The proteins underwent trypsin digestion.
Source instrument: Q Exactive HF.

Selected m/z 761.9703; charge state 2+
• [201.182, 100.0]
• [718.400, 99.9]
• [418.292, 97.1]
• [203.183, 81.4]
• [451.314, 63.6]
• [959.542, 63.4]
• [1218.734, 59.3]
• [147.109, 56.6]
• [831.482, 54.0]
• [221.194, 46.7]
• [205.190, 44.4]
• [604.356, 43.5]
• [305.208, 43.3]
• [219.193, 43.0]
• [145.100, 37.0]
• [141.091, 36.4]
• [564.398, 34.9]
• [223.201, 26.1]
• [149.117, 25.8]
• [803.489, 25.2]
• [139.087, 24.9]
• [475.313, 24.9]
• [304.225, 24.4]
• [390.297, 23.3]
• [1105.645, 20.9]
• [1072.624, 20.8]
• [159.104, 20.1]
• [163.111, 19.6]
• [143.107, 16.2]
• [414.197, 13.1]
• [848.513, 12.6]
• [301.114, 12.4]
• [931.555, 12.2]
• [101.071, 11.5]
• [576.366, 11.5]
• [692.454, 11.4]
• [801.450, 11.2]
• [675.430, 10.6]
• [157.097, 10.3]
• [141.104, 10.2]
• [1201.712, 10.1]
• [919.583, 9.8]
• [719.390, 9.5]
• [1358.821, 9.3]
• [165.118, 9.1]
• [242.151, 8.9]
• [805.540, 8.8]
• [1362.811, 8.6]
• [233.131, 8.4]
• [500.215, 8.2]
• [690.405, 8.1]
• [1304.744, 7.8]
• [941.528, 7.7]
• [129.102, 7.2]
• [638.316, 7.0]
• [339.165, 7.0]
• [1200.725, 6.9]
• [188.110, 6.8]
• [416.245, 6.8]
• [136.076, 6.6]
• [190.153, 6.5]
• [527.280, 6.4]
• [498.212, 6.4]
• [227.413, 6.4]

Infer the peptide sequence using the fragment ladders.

Converting the precursor at m/z 761.9703 (2+) to neutral mass gives 1521.926 Da.

Reading from the C-terminal end, the y series starts at water plus a proton (19.018):
y1 451.314: +432.296 = K(+304.21)
y2 564.398: +113.084 = L/I
y3 692.454: +128.056 = Q
y4 805.540: +113.086 = L/I
y5 919.583: +114.043 = N
y? 1105.645: +186.062 = a gap that may be W, or A + D, or E + G (this step gives no order)
From the final y ion to the full peptide (MH+): 417.29 = L/I with the terminal +304.21

Start at 1.007 (a proton) and follow the b series from the N-terminus:
b1 418.292: +417.285 = L/I with the terminal +304.21
b2 475.313: +57.021 = G
b3 604.356: +129.043 = E
b4 718.400: +114.044 = N
b5 831.482: +113.082 = L/I
b6 959.542: +128.060 = Q
b7 1072.624: +113.082 = L/I
Delta mass, final b ion to full peptide (MH+ minus water): 432.30 = K(+304.21)

[+304.2054]-LGENLQLK[+304.2054] is the matched peptide, and its calculated mass is 1521.934 Da. Caveat: nothing in these steps tells L from I.

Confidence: secure
Explained peaks: Imm-Q at 101.071; internal GEN at 301.114; intact tag at 305.208; a1 at 390.297; internal GENL at 414.197; b1 at 418.292; y1 at 451.314; b2 at 475.313; y2 at 564.398; a3 at 576.366; b3 at 604.356; y3-NH3 at 675.430; a4 at 690.405; y3 at 692.454; b4 at 718.400; a5 at 803.489; y4 at 805.540; b5 at 831.482; y5 at 919.583; b6-H2O at 941.528; b6 at 959.542; b7 at 1072.624; y7 at 1105.645